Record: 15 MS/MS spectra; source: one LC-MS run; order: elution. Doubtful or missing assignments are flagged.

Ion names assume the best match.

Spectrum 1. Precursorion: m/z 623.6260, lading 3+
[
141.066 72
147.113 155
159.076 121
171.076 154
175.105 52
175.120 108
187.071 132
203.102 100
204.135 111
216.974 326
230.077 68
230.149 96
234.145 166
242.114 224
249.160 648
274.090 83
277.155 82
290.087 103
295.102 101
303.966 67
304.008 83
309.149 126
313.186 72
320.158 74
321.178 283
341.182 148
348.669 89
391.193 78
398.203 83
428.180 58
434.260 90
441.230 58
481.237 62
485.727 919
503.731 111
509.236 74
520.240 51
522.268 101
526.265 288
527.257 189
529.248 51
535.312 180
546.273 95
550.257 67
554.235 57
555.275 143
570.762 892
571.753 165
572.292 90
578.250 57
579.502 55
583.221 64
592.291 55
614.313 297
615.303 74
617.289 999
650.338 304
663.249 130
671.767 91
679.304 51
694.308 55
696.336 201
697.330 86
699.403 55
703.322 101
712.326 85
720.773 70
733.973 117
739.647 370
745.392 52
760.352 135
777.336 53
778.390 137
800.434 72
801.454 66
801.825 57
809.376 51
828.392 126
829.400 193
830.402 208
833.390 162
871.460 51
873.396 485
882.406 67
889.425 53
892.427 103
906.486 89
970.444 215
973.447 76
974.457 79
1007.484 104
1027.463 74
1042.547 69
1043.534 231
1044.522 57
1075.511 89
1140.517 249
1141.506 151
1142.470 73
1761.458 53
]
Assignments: y1 175.120; y9 2+ 520.240; y10 2+ 570.762; b6 614.313; b7-NH3 712.326; b8 830.402; b10 974.457; y10 1140.517
Proposed sequence: LLGSENDTGSPDFYTPR (prob. 0.75); or other (prob. 0.25)

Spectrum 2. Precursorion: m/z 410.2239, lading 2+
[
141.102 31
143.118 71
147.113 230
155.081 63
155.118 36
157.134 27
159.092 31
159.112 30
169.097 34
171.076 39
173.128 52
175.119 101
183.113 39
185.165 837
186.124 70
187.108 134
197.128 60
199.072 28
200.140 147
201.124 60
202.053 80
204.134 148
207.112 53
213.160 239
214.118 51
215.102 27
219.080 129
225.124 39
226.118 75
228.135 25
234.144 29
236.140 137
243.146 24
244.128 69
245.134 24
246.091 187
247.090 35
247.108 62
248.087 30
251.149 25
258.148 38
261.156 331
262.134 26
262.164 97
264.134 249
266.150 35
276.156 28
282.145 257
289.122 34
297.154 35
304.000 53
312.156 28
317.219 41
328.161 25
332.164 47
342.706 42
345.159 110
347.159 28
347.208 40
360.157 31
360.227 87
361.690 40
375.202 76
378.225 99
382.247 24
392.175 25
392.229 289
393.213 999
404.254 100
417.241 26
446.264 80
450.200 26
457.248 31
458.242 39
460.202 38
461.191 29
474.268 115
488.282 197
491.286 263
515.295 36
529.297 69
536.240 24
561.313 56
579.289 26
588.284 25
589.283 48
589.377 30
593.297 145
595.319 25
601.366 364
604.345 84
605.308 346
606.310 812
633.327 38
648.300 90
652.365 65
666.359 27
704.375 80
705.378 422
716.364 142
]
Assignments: b2-CH4SO 155.081; y1 175.119; b2 219.080; b3 332.164; y3 375.202; p-CH4SO 2+ 378.225; y4 488.282; y5 601.366
Proposed sequence: AM[+15.9949]ILAER (prob. 0.90)

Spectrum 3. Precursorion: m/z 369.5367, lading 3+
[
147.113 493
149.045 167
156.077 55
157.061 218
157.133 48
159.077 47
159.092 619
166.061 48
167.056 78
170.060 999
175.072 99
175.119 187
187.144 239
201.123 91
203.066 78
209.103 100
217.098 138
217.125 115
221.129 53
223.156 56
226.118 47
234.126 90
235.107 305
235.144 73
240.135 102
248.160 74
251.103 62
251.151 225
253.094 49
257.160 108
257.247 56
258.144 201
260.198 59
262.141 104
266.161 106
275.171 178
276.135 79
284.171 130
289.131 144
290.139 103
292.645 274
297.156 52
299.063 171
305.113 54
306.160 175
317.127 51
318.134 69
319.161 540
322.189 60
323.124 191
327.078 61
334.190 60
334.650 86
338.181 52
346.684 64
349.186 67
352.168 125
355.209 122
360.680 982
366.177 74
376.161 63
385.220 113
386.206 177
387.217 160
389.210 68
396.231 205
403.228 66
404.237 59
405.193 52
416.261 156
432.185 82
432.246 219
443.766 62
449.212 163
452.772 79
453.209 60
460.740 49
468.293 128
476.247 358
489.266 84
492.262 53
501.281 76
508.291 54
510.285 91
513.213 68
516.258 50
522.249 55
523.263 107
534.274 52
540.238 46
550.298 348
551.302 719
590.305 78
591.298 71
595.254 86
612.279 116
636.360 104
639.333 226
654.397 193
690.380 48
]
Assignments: y1 147.113; a2 175.072; b2 203.066; y2-H2O 266.161; y2 284.171; y3-NH3 338.181; y3 355.209; y7 2+ 396.231; y8-H2O 2+ 443.766; y8 2+ 452.772; b4 453.209; y4 468.293; y9-H2O 2+ 501.281; y9 2+ 510.285; b5 540.238; y6 654.397
Proposed sequence: SDLHSVLAHK (prob. 0.90)

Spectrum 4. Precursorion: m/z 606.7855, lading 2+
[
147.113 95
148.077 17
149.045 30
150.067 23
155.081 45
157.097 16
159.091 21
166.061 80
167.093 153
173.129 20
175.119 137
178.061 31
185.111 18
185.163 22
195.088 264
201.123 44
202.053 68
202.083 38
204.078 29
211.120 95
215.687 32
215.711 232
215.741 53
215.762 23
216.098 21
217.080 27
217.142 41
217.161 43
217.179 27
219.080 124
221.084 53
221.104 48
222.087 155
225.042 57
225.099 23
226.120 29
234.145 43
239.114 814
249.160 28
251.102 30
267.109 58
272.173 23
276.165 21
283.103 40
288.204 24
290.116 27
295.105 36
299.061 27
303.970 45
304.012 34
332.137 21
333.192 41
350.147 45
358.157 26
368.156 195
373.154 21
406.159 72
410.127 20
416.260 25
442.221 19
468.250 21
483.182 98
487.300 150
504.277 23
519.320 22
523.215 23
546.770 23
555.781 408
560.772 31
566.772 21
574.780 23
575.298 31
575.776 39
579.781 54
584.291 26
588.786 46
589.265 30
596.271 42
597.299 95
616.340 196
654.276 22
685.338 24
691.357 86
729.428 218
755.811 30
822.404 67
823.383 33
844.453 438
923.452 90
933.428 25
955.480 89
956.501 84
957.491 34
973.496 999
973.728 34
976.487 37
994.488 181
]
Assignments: y1 147.113; b2-CH4SO 155.081; b2 219.080; b3-CH4SO 226.120; y2 234.145; b3 290.116; b4-H2O 373.154; y5 519.320; y7 691.357; y8 822.404; y9 923.452; y10-H2O 976.487; y10 994.488
Proposed sequence: AM[+15.9949]ATMGDTLASK (prob. 0.90)

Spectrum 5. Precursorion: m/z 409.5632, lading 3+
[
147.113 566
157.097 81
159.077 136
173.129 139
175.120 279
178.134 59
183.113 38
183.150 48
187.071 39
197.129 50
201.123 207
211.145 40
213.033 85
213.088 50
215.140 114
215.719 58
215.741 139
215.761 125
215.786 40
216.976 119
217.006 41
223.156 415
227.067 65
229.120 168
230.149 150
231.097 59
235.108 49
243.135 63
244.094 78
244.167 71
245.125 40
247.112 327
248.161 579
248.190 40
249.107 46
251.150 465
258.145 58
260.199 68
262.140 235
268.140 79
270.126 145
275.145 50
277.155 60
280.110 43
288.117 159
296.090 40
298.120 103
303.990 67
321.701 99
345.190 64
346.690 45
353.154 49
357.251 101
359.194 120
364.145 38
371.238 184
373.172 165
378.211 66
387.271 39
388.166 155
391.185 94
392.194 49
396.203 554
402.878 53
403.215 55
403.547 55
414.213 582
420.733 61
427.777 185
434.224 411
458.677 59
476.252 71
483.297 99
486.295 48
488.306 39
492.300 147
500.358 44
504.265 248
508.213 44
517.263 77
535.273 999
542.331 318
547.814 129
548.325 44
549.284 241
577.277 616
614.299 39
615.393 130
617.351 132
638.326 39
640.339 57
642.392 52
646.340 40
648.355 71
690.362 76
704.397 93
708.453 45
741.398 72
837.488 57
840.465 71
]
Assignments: y1 147.113; b2-NH3 227.067; b2 244.094; y2-H2O 258.145; y5 2+ 321.701; y6 2+ 371.238; y7 2+ 427.777; y8-H2O 2+ 483.297; y4 486.295; y8 2+ 492.300; y9-NH3 2+ 547.814; y5 642.392; b6 741.398
Proposed sequence: DQEIVRPLEK (prob. 0.90)

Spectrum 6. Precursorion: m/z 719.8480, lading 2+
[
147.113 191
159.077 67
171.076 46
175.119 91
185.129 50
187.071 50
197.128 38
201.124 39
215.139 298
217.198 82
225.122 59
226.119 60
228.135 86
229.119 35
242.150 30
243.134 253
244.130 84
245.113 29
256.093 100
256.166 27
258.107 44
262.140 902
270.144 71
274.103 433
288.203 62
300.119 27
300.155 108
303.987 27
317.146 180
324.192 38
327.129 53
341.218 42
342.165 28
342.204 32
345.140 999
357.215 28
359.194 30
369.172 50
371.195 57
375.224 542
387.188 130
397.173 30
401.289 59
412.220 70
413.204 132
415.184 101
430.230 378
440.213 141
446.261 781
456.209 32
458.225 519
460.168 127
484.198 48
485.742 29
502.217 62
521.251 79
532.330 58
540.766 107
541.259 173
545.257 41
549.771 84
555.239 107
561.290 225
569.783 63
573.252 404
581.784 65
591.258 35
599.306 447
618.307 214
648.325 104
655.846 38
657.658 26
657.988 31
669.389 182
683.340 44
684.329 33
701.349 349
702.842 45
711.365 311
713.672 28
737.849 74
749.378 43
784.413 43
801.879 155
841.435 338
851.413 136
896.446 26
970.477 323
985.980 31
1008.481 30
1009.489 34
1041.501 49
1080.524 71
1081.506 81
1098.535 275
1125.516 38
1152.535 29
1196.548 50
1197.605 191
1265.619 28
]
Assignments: y1 175.119; a2 215.139; b2-H2O 225.122; b2 243.134; b4 371.195; y8-NH3 2+ 440.213; y6 648.325; y7 749.378; y8 896.446; y11 1125.516; y12 1196.548
Proposed sequence: ELAGGDFTSAEVSR (prob. 0.90)
Looks chimeric with: EIVQEGDHMIIR, charge 2, m/z 720.37; its peaks: y2 288.203; b3 342.204; y3 401.289; y4 532.330; b5 599.306; y5 669.389; y6 784.413; y7 841.435; y8 970.477; y9 1098.535; b10 1152.535; y10 1197.605; b11 1265.619

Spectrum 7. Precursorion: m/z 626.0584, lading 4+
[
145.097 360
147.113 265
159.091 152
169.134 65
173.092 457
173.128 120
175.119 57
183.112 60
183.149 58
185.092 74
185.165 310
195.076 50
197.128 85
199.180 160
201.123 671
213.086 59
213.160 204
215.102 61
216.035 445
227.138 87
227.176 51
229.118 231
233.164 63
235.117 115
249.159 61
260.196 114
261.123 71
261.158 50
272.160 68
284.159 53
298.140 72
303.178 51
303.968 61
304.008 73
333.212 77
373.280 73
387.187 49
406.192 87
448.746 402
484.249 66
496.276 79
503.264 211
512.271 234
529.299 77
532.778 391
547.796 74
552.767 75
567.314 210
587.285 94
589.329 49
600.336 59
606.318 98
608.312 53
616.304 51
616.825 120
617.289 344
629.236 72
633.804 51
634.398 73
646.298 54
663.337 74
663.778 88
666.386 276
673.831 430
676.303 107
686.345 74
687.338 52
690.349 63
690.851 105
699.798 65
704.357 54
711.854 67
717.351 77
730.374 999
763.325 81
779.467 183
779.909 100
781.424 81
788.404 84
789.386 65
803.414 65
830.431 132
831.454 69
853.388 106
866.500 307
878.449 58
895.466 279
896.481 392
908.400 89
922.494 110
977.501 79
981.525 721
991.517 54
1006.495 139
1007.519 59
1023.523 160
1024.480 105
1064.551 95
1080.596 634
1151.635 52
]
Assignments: y1 175.119; y2 303.178; y8 2+ 484.249; y9 2+ 532.778; b11-H2O 2+ 552.767; b6 629.236; y11 2+ 633.804; y18 3+ 663.337; y12 2+ 690.349; y12 2+ isotope 690.851; y6 717.351; y14-NH3 2+ 779.909; y14 2+ 788.404; y7 830.431; b9-H2O 908.400; y9 1064.551
Proposed sequence: SAM[+15.9949]AHDPISPVLSDPHLDAVEQR (prob. 0.90)
Looks chimeric with: TAVDSLVAYSVK, charge 2, m/z 626.84; its peaks: y1 147.113; b2 173.092; b3 272.160; y3 333.212; b4 387.187; y4 496.276; y5 567.314; y6 666.386; y7 779.467; y8 866.500; y9 981.525; y10 1080.596; y11 1151.635

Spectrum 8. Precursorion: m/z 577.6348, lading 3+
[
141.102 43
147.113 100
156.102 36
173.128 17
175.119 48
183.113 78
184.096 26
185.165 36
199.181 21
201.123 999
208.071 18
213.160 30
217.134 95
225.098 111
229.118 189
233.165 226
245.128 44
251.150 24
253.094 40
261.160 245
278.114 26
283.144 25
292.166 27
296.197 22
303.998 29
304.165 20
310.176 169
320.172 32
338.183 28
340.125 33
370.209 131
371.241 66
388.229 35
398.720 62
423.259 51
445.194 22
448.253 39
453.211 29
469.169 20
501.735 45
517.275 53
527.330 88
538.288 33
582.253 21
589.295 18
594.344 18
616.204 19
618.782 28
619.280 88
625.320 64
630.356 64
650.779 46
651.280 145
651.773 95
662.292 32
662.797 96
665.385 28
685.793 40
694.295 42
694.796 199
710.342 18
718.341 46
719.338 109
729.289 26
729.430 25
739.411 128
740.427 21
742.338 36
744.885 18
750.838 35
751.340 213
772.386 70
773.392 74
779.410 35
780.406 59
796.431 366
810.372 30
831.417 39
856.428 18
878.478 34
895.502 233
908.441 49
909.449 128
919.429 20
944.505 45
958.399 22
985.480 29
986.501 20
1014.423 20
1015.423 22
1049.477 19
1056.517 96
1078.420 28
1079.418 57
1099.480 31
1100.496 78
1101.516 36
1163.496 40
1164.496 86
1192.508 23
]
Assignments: y1 175.119; b2 251.150; y4 388.229; b8 2+ 501.735; y5 517.275; y6 630.356; y7 729.430
Proposed sequence: LHEDHLEQVLEAAAR (prob. 0.90)
Looks chimeric with: DLISHDEM[+15.9949]FSDIYK, charge 3, m/z 576.93; its peaks: y1 147.113; b2 229.118; y2 310.176; y3 423.259; y4 538.288; y5 625.320; y6 772.386; y7 919.429; y9 1163.496

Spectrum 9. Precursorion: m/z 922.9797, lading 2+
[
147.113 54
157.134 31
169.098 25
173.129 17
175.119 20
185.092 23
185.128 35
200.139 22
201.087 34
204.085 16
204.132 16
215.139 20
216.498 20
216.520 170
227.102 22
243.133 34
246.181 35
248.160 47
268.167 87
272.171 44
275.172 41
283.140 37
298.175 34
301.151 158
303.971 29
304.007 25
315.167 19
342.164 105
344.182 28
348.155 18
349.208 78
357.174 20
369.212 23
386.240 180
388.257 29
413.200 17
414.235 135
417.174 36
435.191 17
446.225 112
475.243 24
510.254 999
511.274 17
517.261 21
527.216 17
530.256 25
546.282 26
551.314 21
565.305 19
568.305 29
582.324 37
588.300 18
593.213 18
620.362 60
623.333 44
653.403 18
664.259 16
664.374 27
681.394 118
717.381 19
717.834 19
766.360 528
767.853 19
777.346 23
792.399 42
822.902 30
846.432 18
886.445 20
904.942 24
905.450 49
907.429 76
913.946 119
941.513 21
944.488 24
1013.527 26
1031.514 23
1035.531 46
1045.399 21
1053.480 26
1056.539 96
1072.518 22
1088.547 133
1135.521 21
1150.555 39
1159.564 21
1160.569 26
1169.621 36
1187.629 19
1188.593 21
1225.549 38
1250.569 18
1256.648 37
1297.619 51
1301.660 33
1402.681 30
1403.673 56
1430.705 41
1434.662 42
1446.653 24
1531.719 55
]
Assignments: y1 175.119; b2-H2O 185.092; b3-H2O 298.175; y3 475.243; y4 546.282; y8 944.488; y9-H2O 1013.527; y9 1031.514; y10 1088.547; y11-H2O 1169.621; y11 1187.629; y12 1301.660; y13 1430.705
Proposed sequence: TTIVENVGSVEGLAYHR (prob. 0.90)
Looks chimeric with: EAFSLFDKDGDGTITTK, charge 2, m/z 922.95; its peaks: y1 147.113; b2 201.087; y2 248.160; b3 348.155; y3 349.208; b4 435.191; y6 620.362; y10 1035.531; y11 1150.555

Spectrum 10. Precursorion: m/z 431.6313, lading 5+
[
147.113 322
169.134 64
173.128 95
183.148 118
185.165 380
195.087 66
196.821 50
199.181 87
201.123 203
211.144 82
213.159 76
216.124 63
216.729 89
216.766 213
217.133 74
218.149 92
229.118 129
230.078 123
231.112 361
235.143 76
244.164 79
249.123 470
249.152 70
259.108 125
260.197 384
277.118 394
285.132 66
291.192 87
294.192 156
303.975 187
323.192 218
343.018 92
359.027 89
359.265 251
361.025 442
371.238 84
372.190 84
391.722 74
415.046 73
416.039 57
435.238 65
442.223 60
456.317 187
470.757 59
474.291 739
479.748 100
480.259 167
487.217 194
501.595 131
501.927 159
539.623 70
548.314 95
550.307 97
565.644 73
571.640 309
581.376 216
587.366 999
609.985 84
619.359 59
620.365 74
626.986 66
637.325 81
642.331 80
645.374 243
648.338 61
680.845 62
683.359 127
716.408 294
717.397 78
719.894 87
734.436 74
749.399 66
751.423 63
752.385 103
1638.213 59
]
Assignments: a2 185.165; b2 213.159; y5-CH4SO 2+ 291.192; y5 2+ 323.192; y3-CH4SO 371.238; y6 2+ 391.722; y3 435.238; b4 442.223; y12 3+ 501.595; y12 3+ isotope 501.927; y4 548.314; y14 3+ 571.640; y5-CH4SO 581.376; y15 3+ 609.985; y5 645.374; y11 2+ 683.359
Proposed sequence: VINDPIHGHIEFHPLLM[+15.9949]R (prob. 0.99)

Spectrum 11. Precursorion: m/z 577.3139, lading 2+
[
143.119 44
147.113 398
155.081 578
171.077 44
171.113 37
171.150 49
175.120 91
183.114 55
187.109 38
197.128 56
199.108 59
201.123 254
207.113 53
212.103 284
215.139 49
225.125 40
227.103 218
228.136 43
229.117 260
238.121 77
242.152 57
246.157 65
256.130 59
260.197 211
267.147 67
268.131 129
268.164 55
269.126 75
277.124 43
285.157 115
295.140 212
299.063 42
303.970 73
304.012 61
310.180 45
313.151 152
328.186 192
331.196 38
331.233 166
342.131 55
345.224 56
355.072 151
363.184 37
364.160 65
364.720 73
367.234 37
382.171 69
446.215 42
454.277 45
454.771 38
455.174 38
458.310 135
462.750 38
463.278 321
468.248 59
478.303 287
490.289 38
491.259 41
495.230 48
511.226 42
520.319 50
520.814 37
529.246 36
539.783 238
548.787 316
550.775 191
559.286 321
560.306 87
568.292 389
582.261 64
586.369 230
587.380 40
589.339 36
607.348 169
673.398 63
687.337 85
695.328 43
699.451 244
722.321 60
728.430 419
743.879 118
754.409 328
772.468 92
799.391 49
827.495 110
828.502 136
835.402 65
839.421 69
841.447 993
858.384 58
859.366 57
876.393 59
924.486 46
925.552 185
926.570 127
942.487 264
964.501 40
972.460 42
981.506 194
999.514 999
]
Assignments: y1 175.120; y2 246.157; y3 345.224; y8-H2O 2+ 454.277; y8-NH3 2+ 454.771; b4 455.174; y4 458.310; y8 2+ 463.278; y5 586.369; y6 699.451; y7 828.502; y8 925.552
Proposed sequence: [+42.0106]-ADPELQLVAR (prob. 0.90)
Looks chimeric with: GPGTSFEFALK, charge 2, m/z 577.30; its peaks: y1 147.113; b2 155.081; b3 212.103; y2 260.197; b4 313.151; y3 331.233; y4 478.303; y5 607.348; y7 841.447; y9 999.514

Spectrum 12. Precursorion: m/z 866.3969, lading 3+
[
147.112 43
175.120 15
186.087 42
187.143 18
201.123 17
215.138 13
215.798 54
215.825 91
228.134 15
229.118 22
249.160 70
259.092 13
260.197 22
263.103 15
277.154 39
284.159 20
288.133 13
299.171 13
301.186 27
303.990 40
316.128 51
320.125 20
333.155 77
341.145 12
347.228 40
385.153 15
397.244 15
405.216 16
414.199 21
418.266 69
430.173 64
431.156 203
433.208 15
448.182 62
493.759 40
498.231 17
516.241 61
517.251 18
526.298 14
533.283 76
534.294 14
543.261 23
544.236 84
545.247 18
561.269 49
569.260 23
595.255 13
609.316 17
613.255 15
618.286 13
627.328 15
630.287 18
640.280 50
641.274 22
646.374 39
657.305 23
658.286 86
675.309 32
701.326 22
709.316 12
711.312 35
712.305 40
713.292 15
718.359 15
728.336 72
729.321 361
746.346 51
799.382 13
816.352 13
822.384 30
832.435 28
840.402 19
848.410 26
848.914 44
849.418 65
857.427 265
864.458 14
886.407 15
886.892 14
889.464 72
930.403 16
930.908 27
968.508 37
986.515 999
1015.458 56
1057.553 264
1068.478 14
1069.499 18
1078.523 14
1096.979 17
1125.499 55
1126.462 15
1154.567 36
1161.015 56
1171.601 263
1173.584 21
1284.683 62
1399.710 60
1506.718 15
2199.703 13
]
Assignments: y1 175.120; a2 249.160; b2 277.154; b4 405.216; y12 2+ 728.336; y6 799.382; y7 886.407; y15 2+ 886.892; y16 2+ 930.403; y16 2+ isotope 930.908; y18 2+ 1015.458; y19 2+ 1096.979; y20 2+ 1125.499; y21 2+ 1161.015
Proposed sequence: LYAGYGLSETSGPHFMSSPYNYR (prob. 0.90)
Looks chimeric with: QGFDLNAPGGEIDASLK, charge 2, m/z 866.43; its peaks: y1 147.112; b2 186.087; y2 260.197; b3 333.155; y3 347.228; y4 418.266; b4 448.182; b5 561.269; y6 646.374; b6 675.309; b7 746.346; y9 889.464; y10 986.515; y11 1057.553; y12 1171.601; y13 1284.683; y14 1399.710

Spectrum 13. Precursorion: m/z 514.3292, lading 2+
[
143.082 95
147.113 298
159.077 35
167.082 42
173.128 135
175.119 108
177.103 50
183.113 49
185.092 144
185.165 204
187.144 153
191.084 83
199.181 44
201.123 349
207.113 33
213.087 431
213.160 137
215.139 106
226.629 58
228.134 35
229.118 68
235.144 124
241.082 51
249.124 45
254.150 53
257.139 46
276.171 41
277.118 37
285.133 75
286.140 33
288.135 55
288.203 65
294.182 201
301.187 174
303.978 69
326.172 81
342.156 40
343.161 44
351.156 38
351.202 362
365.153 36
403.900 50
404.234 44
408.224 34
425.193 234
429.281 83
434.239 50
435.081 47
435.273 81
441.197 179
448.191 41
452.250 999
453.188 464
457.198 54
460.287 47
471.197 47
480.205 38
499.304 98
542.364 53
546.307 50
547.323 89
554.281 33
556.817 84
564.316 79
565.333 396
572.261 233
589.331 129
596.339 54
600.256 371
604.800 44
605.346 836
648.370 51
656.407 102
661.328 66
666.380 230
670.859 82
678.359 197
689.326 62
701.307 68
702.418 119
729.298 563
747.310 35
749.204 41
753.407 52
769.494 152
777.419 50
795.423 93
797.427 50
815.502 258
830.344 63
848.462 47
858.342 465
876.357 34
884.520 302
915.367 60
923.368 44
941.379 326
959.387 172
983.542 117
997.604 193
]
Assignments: y1 175.119; a2 185.165; b2 213.160; y2 288.203; y4 460.287; y5 589.331; y6 702.418; y7 815.502
Proposed sequence: LVLLEATIR (prob. 0.90)

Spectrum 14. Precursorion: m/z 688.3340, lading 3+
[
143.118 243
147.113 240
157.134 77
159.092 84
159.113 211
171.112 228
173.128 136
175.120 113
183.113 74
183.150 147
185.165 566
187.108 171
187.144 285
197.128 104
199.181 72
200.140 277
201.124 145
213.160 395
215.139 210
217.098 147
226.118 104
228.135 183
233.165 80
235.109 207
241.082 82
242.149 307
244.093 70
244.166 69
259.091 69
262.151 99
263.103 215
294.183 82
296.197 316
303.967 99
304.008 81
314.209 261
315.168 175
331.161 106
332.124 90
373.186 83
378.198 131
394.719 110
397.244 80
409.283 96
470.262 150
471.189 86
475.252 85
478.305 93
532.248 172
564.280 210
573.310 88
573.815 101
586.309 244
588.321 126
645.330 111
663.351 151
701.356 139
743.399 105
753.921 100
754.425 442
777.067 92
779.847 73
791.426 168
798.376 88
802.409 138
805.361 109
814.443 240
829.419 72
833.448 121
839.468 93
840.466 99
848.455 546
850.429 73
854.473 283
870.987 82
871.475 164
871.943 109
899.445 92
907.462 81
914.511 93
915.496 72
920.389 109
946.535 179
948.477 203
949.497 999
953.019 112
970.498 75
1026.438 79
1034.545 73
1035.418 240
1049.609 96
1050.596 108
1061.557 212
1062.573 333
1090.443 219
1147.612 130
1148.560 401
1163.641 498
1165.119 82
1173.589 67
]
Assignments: y1 175.120; b3 331.161; y4 532.248; y5 645.330; b7 802.409; y6 805.361; b8 915.496; y7 920.389; y8 1035.418
Proposed sequence: TTQVPQFILDDC[+57.0215]IQNDR (prob. 0.90)
Looks chimeric with: SVQLDGLVWGSSK, charge 2, m/z 688.36; its peaks: y1 147.113; b2 187.108; b3 315.168; y4 378.198; y5 564.280; y6 663.351; y8 833.448; y9 948.477; y10 1061.557

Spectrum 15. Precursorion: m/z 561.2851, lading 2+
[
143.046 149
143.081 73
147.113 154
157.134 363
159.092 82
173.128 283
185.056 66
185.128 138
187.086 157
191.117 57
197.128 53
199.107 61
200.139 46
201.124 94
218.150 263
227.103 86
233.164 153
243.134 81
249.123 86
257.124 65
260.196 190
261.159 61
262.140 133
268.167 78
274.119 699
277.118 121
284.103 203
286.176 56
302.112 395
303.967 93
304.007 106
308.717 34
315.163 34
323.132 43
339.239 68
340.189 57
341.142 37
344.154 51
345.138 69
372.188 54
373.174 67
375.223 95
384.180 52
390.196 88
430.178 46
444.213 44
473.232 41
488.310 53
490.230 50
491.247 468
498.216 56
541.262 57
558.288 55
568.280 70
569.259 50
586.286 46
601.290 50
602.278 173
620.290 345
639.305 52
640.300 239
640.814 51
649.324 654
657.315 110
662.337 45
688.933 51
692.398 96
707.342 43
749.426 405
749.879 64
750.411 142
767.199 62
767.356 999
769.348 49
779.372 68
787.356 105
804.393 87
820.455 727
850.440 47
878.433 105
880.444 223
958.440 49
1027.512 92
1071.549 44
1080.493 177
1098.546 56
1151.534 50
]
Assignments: y1 147.113; imm(W) 159.092; y2 260.196; a2 274.119; b2-H2O 284.103; b2 302.112; y3 375.223; b4 430.178; y4 488.310; y6 692.398; y7 749.426; y8 820.455
Proposed sequence: DWAGGFLDLK (prob. 0.99)
Looks chimeric with: AANSLEAFIFETQDK, charge 3, m/z 561.95; its peaks: b2 143.081; b3 257.124; y2 262.140; b4 344.154; y3 390.196; y4 491.247; b6 586.286; y5 620.290; b7 657.315; y6 767.356; b8 804.393; y7 880.444; y8 1027.512; y9 1098.546

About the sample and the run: Sample origin: Bos taurus. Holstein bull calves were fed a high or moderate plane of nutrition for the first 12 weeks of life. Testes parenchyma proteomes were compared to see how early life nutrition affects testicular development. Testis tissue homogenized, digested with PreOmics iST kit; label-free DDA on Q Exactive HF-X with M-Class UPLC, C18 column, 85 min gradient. Conditions of this sample: material: testes parenchyma. The sample was digested using trypsin. Dissociation method: HCD.